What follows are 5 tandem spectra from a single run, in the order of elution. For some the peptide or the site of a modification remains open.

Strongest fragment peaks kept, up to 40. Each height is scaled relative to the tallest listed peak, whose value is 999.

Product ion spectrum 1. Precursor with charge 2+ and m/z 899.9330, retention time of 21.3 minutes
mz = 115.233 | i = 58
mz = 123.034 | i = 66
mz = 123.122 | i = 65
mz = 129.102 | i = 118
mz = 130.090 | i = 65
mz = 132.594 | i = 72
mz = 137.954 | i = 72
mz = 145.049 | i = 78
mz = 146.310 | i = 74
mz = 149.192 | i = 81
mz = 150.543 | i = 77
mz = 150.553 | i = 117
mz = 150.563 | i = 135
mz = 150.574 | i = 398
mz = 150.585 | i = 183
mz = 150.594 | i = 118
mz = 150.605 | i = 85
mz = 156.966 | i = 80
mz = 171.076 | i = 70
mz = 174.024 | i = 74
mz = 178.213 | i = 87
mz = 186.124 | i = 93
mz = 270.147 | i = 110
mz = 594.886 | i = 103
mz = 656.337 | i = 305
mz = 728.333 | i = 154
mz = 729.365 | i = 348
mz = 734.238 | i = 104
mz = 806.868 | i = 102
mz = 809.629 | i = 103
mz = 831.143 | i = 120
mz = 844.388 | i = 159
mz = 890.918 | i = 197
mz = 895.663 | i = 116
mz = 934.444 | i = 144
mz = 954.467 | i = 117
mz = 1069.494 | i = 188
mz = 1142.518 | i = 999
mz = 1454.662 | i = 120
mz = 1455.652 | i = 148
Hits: not identified

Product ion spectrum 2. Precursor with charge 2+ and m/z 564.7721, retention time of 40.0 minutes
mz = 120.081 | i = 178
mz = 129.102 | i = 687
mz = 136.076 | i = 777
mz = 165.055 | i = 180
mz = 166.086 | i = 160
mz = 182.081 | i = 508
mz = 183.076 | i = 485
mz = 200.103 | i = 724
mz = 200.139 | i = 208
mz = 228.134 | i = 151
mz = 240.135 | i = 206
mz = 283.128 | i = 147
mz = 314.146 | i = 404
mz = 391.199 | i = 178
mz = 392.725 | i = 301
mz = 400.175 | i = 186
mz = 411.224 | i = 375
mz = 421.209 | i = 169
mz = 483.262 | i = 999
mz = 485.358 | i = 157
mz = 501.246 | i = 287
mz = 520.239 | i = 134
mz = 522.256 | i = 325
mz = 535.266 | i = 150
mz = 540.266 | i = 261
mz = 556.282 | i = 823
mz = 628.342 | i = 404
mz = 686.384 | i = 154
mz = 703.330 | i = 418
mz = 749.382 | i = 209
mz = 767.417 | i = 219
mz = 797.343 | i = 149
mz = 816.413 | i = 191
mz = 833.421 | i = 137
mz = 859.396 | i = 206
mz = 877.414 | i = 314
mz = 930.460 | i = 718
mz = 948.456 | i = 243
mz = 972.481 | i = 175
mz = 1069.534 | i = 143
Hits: unassigned

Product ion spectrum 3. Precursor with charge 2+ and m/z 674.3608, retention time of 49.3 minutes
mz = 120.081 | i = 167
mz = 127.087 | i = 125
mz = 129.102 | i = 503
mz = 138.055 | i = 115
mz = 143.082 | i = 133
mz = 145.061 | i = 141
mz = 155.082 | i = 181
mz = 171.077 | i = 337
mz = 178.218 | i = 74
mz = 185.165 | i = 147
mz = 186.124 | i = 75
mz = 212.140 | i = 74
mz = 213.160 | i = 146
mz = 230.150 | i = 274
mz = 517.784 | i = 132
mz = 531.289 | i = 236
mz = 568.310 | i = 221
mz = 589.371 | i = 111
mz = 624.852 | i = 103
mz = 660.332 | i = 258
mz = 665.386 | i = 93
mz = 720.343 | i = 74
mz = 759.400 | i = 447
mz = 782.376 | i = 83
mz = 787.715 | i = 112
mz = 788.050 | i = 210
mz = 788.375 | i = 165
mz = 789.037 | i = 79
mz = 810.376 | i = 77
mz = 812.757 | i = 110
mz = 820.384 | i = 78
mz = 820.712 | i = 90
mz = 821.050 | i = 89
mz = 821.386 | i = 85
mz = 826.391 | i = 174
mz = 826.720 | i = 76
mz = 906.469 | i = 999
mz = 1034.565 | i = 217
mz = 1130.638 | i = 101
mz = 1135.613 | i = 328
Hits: unidentified

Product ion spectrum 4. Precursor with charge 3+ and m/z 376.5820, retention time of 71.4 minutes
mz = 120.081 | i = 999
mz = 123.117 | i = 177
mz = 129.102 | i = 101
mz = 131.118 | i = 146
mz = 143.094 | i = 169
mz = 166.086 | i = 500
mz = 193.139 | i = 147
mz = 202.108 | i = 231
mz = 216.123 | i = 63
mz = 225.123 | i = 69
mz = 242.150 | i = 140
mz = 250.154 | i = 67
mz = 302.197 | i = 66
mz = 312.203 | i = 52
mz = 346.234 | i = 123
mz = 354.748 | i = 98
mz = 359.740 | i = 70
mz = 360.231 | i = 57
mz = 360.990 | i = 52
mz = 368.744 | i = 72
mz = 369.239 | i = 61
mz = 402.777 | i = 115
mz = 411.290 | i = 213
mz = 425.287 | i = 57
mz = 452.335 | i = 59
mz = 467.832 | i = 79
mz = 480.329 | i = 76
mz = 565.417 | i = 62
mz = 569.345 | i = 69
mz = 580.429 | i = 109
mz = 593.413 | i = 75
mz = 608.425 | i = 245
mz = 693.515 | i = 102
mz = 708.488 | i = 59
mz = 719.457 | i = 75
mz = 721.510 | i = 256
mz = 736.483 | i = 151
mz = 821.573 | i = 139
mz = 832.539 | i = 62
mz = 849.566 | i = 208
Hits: {"LQKPRLLLF": "probable"}
Explained intensity: 50%
Backbone bonds with an ion: 5 of 8
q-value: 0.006
Annotated peaks:
mz = 120.081 | i = 999 | ann = imm F
mz = 123.117 | i = 177 | ann = unknown
mz = 129.102 | i = 101 | ann = unknown
mz = 131.118 | i = 146 | ann = unknown
mz = 143.094 | i = 169 | ann = unknown
mz = 166.086 | i = 500 | ann = y1
mz = 193.139 | i = 147 | ann = unknown
mz = 202.108 | i = 231 | ann = unknown
mz = 216.123 | i = 63 | ann = unknown
mz = 225.123 | i = 69 | ann = b2-NH3
mz = 242.150 | i = 140 | ann = b2
mz = 250.154 | i = 67 | ann = unknown
mz = 302.197 | i = 66 | ann = unknown
mz = 312.203 | i = 52 | ann = b5++
mz = 346.234 | i = 123 | ann = unknown
mz = 354.748 | i = 98 | ann = unknown
mz = 359.740 | i = 70 | ann = b6-H2O++
mz = 360.231 | i = 57 | ann = b6-NH3++
mz = 360.990 | i = 52 | ann = unknown
mz = 368.744 | i = 72 | ann = b6++
mz = 369.239 | i = 61 | ann = unknown
mz = 402.777 | i = 115 | ann = unknown
mz = 411.290 | i = 213 | ann = unknown
mz = 425.287 | i = 57 | ann = b7++
mz = 452.335 | i = 59 | ann = unknown
mz = 467.832 | i = 79 | ann = unknown
mz = 480.329 | i = 76 | ann = int. PRLL
mz = 565.417 | i = 62 | ann = unknown
mz = 569.345 | i = 69 | ann = unknown
mz = 580.429 | i = 109 | ann = unknown
mz = 593.413 | i = 75 | ann = int. PRLLL
mz = 608.425 | i = 245 | ann = unknown
mz = 693.515 | i = 102 | ann = unknown
mz = 708.488 | i = 59 | ann = a6
mz = 719.457 | i = 75 | ann = b6-NH3
mz = 721.510 | i = 256 | ann = unknown
mz = 736.483 | i = 151 | ann = b6
mz = 821.573 | i = 139 | ann = a7
mz = 832.539 | i = 62 | ann = b7-NH3
mz = 849.566 | i = 208 | ann = b7

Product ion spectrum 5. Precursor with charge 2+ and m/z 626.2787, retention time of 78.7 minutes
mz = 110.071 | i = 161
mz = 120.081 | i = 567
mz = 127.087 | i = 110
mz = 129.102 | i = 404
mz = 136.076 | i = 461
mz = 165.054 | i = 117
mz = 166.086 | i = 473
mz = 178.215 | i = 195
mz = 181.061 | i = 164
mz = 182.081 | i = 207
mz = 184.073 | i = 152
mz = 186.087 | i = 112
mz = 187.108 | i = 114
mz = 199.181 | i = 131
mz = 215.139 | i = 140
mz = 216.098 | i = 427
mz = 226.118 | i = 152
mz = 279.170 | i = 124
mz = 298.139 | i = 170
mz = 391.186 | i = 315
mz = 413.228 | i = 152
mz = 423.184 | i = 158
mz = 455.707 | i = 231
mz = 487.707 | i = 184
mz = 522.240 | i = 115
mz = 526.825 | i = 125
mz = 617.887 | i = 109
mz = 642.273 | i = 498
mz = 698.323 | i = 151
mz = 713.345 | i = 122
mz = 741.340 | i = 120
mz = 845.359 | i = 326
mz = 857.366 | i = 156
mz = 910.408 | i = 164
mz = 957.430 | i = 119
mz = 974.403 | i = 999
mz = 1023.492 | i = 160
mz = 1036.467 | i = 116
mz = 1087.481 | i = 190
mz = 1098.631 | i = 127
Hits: not identified

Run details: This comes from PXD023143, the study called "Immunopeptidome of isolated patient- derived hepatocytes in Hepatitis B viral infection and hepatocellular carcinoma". Sample from Homo sapiens. Experimental condition: extract: HLA-I bound peptides (immunoprecipitation). There was no protease digestion in this experiment. How were the spectra acquired? On Orbitrap Fusion Lumos, using HCD.